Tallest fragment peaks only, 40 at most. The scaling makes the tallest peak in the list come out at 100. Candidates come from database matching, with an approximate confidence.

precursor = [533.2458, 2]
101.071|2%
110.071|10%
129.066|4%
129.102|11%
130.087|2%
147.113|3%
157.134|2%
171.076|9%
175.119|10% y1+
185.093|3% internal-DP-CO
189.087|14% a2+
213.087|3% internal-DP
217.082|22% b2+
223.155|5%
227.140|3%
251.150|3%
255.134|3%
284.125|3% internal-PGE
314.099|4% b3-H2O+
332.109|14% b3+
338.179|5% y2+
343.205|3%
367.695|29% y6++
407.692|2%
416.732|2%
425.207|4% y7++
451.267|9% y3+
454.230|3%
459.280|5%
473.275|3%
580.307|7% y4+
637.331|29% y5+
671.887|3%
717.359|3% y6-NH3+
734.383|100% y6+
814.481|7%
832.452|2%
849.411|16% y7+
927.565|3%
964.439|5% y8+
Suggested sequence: TDDPGEIYR (0.99)
PTMs: none; Chemical formula: C45H68N12O18; Mass error: -0.4 ppm; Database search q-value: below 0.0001; From protein: Radical SAM domain protein (Amuc_0792, B2UQ91); Order not fixed by the main ion series: none

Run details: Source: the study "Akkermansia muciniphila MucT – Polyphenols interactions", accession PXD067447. Sampled organism(s): Akkermansia muciniphila ATCC BAA-835. Sample conditions: strain: MucT (ATCC BAA-835); material: cells; medium: basal medium; treatment: vehicle control; time: 12 h. The protease here was trypsin. Fragmentation was carried out by HCD, with Orbitrap Exploris 480 as the instrument.